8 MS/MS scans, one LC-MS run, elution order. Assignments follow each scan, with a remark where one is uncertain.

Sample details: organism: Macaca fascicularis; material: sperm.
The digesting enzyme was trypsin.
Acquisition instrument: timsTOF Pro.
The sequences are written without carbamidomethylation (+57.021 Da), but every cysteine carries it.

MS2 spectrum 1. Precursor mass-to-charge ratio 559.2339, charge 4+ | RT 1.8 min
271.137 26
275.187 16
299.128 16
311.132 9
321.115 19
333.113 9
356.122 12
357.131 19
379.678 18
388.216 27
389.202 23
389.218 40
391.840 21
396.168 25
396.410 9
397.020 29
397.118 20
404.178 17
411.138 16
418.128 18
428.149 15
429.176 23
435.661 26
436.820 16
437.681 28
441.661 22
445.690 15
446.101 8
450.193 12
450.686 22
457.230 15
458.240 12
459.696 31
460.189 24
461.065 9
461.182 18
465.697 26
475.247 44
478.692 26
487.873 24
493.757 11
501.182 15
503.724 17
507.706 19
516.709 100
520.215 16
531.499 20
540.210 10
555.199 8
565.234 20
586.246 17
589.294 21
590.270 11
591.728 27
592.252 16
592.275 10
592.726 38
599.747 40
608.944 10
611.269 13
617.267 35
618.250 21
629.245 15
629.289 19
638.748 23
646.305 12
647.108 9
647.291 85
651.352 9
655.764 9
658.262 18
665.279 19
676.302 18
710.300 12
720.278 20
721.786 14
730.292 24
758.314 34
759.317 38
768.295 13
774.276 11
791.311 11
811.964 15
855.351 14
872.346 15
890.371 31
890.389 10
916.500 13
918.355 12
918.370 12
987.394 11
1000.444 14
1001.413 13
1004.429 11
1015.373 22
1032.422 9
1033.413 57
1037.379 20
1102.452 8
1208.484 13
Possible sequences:
- GGQDHHGTQNPSQDQGN[Deamidated]SPSGK | good, 90%
Formula: C87H132N32O38; Order not shown by the fragments: G1-Q9, S12-Q13, P19-K22
Fragment annotation: 388.22 -> y4 | 445.69 -> y9 2+ | 450.69 -> b9-H2O 2+ | 457.23 -> y5-H2O | 459.70 -> b9 2+ | 475.25 -> y5 | 507.71 -> b10-H2O 2+ | 516.71 -> b10 2+ | 565.23 -> b11 2+ | 590.27 -> y6 | 599.75 -> b12-H2O 2+ | 629.29 -> y7-H2O | 647.29 -> y7 | 721.79 -> b14-NH3 2+ | 730.29 -> b14 2+ | 758.31 -> y8-NH3 | 890.37 -> y9 | 918.37 -> b9 | 987.39 -> y19-H2O 2+ | 1001.41 -> y10-NH3 | 1015.37 -> b10-NH3 | 1032.42 -> b10

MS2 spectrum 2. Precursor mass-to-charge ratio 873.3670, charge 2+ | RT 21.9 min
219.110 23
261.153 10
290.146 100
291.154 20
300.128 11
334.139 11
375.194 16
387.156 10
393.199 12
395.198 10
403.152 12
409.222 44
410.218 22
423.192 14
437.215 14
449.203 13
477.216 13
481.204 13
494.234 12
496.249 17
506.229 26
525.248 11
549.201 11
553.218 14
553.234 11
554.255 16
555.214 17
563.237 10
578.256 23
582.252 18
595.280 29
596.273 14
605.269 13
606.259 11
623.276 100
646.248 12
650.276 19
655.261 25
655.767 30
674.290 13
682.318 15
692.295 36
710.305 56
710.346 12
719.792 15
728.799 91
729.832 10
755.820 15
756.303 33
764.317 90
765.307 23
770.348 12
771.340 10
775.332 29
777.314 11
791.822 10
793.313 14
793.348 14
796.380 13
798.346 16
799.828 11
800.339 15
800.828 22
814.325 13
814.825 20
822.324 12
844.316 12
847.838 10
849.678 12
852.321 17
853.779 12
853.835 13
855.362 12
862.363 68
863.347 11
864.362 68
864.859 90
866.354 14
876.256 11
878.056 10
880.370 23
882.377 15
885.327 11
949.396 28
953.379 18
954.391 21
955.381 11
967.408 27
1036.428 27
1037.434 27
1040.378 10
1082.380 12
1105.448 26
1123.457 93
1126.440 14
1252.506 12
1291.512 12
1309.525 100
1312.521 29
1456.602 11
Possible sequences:
- FAAFGESS[Dehydrated]SSGTEMNNK | speculative, 30%
- FAAFGESSS[Dehydrated]SGTEMNNK | speculative, 15%
- FAAFGESSSSGT[Dehydrated]EMNNK | speculative, 15%
- FAAFGESSSS[Dehydrated]GTEMNNK | speculative, 15%
The fragments leave the site open.
Fragment annotation (first sequence): 219.11 -> b2 | 261.15 -> y2 | 290.15 -> b3 | 334.14 -> int(FGE) | 375.19 -> y3 | 409.22 -> a4 | 437.22 -> b4 | 494.23 -> b5 | 506.23 -> y4 | 553.23 -> y11-H2O 2+ | 595.28 -> a6 | 605.27 -> b6-H2O | 623.28 -> b6 | 646.25 -> y13-H2O 2+ | 655.26 -> y13 2+ | 655.77 -> y13 2+ isotope | 692.30 -> b7-H2O | 710.31 -> b7 | 719.79 -> y14-H2O 2+ | 728.80 -> y14 2+ | 764.32 -> y15 2+ | 775.33 -> y7-H2O | 793.35 -> y7 | 799.83 -> y16 2+ | 862.36 -> y8-H2O | 863.35 -> y8-NH3 | 864.36 -> precursor-H2O 2+ | 864.86 -> precursor-NH3 2+ | 866.35 -> b9 | 880.37 -> y8 | 949.40 -> y9-H2O | 953.38 -> b10 | 967.41 -> y9 | 1036.43 -> y10 | 1037.43 -> y10 isotope | 1105.45 -> y11-H2O | 1123.46 -> y11 | 1252.51 -> y12 | 1291.51 -> y13-H2O | 1309.53 -> y13 | 1456.60 -> y14

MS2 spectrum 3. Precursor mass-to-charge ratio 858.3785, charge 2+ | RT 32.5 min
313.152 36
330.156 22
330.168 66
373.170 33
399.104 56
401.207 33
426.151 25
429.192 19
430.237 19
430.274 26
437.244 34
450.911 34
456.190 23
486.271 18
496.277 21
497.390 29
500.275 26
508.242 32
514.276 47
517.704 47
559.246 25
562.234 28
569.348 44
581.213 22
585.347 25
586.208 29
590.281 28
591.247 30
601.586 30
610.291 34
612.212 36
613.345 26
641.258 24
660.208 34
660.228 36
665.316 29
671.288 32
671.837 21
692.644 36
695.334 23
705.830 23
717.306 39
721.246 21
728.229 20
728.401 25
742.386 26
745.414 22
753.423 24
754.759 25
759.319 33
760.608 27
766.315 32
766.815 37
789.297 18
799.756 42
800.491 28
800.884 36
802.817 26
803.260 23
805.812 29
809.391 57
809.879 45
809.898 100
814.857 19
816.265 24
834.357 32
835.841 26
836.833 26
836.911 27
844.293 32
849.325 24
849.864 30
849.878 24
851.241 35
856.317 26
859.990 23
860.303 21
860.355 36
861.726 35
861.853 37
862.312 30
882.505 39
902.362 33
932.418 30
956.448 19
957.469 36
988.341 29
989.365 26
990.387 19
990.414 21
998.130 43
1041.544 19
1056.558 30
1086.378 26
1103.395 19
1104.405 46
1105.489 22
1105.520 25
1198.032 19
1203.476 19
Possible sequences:
- IASELVNETVS[Phospho]ACSR | speculative, 25%
- IASELVNETVSACS[Phospho]R | speculative, 10%
The fragments leave the site open.
Fragment annotation (first sequence): 496.28 -> b5-H2O | 514.28 -> b5 | 562.23 -> y5-H3PO4 | 613.35 -> b6 | 660.21 -> y5 | 766.32 -> y13 2+ | 766.82 -> y13 2+ isotope | 809.39 -> precursor-H3PO4 2+ | 809.90 -> precursor-H3PO4 2+ isotope | 849.88 -> precursor-NH3 2+ | 957.47 -> b9 | 989.37 -> y8 | 1056.56 -> b10 | 1086.38 -> y9-NH3 | 1103.40 -> y9

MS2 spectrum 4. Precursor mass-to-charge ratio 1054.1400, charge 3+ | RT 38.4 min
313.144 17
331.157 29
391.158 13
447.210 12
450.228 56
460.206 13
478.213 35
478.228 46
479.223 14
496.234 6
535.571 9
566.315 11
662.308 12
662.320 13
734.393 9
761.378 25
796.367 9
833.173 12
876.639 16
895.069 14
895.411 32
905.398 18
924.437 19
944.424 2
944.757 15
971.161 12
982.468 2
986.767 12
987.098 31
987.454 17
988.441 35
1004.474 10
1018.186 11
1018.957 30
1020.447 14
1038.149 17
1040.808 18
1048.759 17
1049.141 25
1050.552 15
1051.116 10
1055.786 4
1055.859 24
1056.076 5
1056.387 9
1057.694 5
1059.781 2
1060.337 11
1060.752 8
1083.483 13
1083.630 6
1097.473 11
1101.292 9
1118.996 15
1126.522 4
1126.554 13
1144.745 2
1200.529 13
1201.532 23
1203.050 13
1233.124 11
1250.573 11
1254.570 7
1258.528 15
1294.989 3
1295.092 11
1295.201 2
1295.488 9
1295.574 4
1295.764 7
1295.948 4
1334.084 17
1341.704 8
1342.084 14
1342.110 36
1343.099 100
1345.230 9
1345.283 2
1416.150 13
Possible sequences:
- TTQFPSVYAEPGAEQTEAVGDSSS[Phospho]KPATPK | speculative, 35%
- TTQFPSVYAEPGAEQTEAVGDSSSKPAT[Phospho]PK | speculative, 25%
- TTQFPSVYAEPGAEQTEAVGDSS[Phospho]SKPATPK | speculative, 15%
- TTQFPSVYAEPGAEQTEAVGDS[Phospho]SSKPATPK | speculative, 10%
The fragments leave the site open.
Fragment annotation (first sequence): 313.14 -> b3-H2O | 331.16 -> b3 | 478.23 -> b4 | 662.32 -> b6 | 761.38 -> b7 | 895.41 -> y8 | 924.44 -> b8 | 982.47 -> y9 | 1018.96 -> y20 2+ | 1083.48 -> y21 2+ | 1097.47 -> y10 | 1119.00 -> y22 2+ | 1200.53 -> y23 2+ | 1342.11 -> y26 2+

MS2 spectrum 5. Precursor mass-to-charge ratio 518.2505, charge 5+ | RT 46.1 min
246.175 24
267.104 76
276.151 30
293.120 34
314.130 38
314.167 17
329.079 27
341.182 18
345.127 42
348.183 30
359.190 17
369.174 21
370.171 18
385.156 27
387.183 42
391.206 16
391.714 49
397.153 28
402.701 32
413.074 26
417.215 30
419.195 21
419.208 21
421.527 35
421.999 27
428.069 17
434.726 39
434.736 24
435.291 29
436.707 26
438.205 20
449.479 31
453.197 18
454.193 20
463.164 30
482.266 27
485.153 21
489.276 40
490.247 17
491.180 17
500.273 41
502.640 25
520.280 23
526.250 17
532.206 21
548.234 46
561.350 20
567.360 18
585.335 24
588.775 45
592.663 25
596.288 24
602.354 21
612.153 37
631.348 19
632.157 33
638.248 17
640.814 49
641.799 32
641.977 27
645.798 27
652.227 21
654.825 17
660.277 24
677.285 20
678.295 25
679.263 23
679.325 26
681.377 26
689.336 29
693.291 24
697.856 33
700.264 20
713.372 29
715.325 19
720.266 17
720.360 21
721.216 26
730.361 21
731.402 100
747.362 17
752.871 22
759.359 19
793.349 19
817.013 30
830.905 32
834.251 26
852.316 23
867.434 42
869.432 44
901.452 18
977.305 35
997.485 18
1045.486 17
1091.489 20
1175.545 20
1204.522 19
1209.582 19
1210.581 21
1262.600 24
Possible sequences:
- KEELEEVAHELAETE[Dehydrated]HENTVLR | speculative, 15%
- KEELEEVAHELAET[Dehydrated]EHENTVLR | speculative, 10%
- KEELEEVAHELAE[Dehydrated]TEHENTVLR | speculative, 5%
The fragments leave the site open.
Fragment annotation (first sequence): 359.19 -> a3 | 369.17 -> b3-H2O | 387.18 -> b3 | 434.74 -> y7 2+ | 482.27 -> b4-H2O | 490.25 -> y8 2+ | 500.27 -> b4 | 585.34 -> y5-NH3 | 588.78 -> b10-H2O 2+ | 596.29 -> y10-H2O 2+ | 602.35 -> y5 | 640.81 -> y11 2+ | 731.40 -> y6 | 752.87 -> y13-H2O 2+ | 1209.58 -> y10 | 1210.58 -> y10 isotope | 1262.60 -> y11-H2O

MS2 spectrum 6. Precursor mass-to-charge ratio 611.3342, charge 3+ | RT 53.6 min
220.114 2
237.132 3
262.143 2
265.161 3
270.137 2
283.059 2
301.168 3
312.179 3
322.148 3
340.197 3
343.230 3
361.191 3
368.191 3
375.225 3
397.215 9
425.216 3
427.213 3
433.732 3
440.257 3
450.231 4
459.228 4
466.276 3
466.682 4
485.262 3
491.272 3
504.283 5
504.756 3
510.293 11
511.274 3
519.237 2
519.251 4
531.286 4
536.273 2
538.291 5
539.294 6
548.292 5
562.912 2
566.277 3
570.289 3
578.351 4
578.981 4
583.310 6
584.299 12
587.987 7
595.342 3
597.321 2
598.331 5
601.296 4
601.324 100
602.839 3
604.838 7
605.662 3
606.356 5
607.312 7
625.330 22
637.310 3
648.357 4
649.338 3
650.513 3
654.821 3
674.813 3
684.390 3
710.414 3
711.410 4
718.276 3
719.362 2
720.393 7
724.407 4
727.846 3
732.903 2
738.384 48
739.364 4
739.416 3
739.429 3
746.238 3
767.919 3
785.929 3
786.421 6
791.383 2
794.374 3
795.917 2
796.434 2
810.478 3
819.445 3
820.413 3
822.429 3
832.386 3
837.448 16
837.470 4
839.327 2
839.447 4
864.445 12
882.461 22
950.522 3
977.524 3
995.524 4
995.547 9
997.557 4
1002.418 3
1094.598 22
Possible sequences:
- AGLGS[Dehydrated]GLSLSGIVHPELSR | tentative, 40%
- AGLGS[Dehydrated]GLSLSGLVHPELSR | tentative, 40%
- AGLGSGLS[Dehydrated]LSGIVHPELSR | speculative, 5%
Fragment annotation (first sequence): 237.13 -> int(VH) | 301.17 -> y5 2+ | 340.20 -> a5 | 361.19 -> y6-NH3 2+ | 368.19 -> b5 | 397.22 -> a6 | 425.22 -> b6 | 427.21 -> int(PELS) | 504.28 -> y4 | 538.29 -> b7 | 539.29 -> y10-NH3 2+ | 583.31 -> y5-H2O | 584.30 -> y5-NH3 | 595.34 -> y11-H2O 2+ | 601.32 -> y5 | 605.66 -> precursor-NH3 3+ | 607.31 -> b8-H2O | 625.33 -> b8 | 720.39 -> b9-H2O | 724.41 -> y14-NH3 2+ | 732.90 -> y14 2+ | 738.38 -> y6 | 785.93 -> b17 2+ | 795.92 -> y16 2+ | 819.45 -> y7-H2O | 820.41 -> y7-NH3 | 837.45 -> y7 | 864.45 -> b11-H2O | 882.46 -> b11 | 950.52 -> y8 | 977.52 -> b12-H2O | 995.55 -> b12 | 1094.60 -> y10

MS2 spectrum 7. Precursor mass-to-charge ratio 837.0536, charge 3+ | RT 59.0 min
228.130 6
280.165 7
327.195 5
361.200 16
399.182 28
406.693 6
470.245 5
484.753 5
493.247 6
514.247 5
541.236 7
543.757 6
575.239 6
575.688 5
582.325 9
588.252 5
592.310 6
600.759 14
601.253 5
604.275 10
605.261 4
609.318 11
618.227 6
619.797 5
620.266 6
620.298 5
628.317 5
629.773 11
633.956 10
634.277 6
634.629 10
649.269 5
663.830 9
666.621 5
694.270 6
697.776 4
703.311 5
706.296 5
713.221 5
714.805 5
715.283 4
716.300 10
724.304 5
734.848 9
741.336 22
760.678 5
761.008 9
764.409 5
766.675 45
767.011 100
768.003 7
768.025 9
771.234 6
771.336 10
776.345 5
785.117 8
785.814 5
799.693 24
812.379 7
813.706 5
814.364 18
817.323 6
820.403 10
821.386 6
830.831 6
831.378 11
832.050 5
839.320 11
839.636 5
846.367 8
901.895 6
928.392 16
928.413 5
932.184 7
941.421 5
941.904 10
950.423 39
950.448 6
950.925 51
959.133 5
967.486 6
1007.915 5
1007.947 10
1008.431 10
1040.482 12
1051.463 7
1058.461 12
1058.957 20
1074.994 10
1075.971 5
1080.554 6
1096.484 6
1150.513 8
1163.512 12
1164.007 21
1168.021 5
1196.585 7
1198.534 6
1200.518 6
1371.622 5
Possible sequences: no reliable match

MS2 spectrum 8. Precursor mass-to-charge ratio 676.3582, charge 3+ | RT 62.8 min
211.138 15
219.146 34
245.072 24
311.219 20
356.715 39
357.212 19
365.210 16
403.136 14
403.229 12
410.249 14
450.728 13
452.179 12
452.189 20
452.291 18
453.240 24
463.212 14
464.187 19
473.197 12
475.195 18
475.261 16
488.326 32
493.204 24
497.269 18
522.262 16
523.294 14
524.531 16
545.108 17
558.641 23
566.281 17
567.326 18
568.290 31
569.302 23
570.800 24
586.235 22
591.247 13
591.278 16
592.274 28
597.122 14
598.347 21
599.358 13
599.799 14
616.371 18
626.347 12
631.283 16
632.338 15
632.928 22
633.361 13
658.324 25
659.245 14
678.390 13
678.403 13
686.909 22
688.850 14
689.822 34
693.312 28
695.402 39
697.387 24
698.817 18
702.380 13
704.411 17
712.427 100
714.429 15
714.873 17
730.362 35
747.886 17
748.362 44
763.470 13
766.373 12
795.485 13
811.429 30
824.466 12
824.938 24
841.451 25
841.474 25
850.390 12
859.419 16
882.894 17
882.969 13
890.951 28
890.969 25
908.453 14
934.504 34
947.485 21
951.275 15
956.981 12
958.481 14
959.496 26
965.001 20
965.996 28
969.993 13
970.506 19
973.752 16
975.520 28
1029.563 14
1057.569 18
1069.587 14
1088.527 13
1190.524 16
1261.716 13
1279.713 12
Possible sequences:
- VFD[Dehydrated]EFKPLVEEPQNLIK | tentative, 50%
- VFDE[Dehydrated]FKPLVEEPQNLIK | tentative, 40%
The fragments leave the site open.
Fragment annotation (first sequence): 219.15 -> a2 | 356.72 -> y6 2+ | 453.24 -> int(PQNL) | 473.20 -> b4 | 568.29 -> int(PLVEE) | 598.35 -> y5-NH3 | 658.32 -> b11 2+ | 695.40 -> y6-NH3 | 704.41 -> y12 2+ | 712.43 -> y6 | 730.36 -> b6-H2O | 748.36 -> b6 | 841.47 -> y7 | 890.97 -> y15 2+ | 958.48 -> b8 | 970.51 -> y8 | 1029.56 -> a9 | 1057.57 -> b9 | 1069.59 -> y9 | 1261.72 -> y11-H2O | 1279.71 -> y11